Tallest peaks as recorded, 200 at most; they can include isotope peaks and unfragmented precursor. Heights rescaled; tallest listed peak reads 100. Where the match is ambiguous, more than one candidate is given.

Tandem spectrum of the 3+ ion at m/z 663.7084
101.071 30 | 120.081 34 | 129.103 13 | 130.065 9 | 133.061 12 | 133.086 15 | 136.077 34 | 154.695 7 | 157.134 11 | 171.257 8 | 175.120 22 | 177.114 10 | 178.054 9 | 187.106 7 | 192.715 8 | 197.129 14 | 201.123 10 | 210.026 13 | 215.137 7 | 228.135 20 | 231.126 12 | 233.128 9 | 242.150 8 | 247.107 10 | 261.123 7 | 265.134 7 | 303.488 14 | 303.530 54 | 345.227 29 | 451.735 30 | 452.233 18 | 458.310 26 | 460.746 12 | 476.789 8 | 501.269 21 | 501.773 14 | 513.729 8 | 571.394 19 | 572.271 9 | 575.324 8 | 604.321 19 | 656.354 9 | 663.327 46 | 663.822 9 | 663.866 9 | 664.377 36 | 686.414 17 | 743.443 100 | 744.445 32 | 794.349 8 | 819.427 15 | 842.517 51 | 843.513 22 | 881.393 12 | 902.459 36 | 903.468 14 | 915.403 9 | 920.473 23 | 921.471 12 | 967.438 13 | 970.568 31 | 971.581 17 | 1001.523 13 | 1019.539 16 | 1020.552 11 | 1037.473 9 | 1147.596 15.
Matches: unidentified

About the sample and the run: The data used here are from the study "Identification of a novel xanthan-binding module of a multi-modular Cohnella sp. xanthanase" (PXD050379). The specimen is from Cohnella sp. Sample conditions: strain: 56 VKM B-36720; genome: JAZDQE000000000; material: culture supernatant (secretome); extract: in-gel tryptic digest. Proteins were subjected to digestion with trypsin. Instrument = Q Exactive HF; fragmentation = HCD.